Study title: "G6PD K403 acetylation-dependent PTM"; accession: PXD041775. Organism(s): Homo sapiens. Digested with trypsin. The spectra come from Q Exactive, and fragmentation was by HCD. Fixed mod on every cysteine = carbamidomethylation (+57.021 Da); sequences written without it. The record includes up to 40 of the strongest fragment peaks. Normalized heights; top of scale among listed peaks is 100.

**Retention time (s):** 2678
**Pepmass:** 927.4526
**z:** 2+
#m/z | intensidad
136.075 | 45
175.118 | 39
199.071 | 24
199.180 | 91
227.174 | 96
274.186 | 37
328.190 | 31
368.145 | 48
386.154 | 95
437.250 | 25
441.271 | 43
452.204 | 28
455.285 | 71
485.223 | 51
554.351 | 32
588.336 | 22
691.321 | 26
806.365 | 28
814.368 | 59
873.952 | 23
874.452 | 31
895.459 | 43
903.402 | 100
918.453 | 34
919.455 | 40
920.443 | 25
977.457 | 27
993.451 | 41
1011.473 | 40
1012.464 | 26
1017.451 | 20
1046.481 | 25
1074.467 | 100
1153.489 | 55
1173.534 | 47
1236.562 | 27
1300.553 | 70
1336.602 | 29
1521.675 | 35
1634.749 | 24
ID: LILDVFCGSQM(+15.99)H(+15.99)FVR
P(correct): 45%
Other possibilities: something else (55%)
Measured neutral mass: 1852.891 Da
Peak labels: 175.118 is y1; 199.180 is a2; 227.174 is b2; 274.186 is y2; 441.271 is internal-ILDV; 455.285 is b4; 554.351 is b5; 814.368 is y13^2; 918.453 is precursor-H2O^2; 993.451 is y8; 1153.489 is y9; 1300.553 is y10